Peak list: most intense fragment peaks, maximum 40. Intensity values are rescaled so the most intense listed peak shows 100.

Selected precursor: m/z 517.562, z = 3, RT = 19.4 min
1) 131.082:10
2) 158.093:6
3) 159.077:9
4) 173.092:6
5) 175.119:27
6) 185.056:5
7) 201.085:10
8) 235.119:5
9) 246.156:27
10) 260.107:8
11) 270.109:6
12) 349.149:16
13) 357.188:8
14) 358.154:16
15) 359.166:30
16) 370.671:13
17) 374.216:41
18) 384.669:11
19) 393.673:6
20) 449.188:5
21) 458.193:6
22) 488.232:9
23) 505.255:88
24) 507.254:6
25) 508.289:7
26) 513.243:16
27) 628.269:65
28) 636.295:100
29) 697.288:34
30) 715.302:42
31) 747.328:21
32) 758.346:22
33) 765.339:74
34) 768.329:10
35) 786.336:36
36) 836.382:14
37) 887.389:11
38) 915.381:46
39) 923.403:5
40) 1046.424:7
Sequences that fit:
  SRDPGDSAEMMQAR (almost certain, 99%)
Molecular formula: C59H99N21O24S2
Calculated monoisotopic mass: 1549.6613 Da
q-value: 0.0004
Protein: 23S rRNA (guanine(745)-N(1))-methyltransferase (rlmA, P36999)
Species: Escherichia coli
Residues whose order the peaks leave open: S1-D3, P4-G5
Annotation: 175.119 y1; 246.156 y2; 374.216 y3; 505.255 y4; 636.295 y5; 765.339 y6; 836.382 y7; 923.403 y8; 359.166 b3; 513.243 b5; 628.269 b6; 715.302 b7; 358.154 b7 2+; 786.336 b8; 393.673 b8 2+; 915.381 b9; 458.193 b9 2+; 1046.424 b10; 158.093 y1-NH3; 357.188 y3-NH3; 488.232 y4-NH3; 747.328 y6-H2O; 697.288 b7-H2O; 349.149 b7-H2O 2+; 768.329 b8-H2O; 384.669 b8-H2O 2+; 449.188 b9-H2O 2+; 758.346 a8; 887.389 a9; 131.082 internal SA-CO; 159.077 internal SA; 173.092 internal AE-CO; 201.085 internal AE; 260.107 internal MQ; 270.109 internal DPG

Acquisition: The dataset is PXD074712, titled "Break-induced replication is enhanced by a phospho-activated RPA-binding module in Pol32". The study covers Escherichia coli and Saccharomyces cerevisiae. Experimental condition: material: recombinant Trx-Pol32 RBM (aa 248-264) fusion protein expressed in E. coli; treatment: in vitro kinase reaction with TAP-tagged Cka2. The digest was prepared with trypsin. Instrument: Orbitrap Exploris 480 (fragmentation by HCD).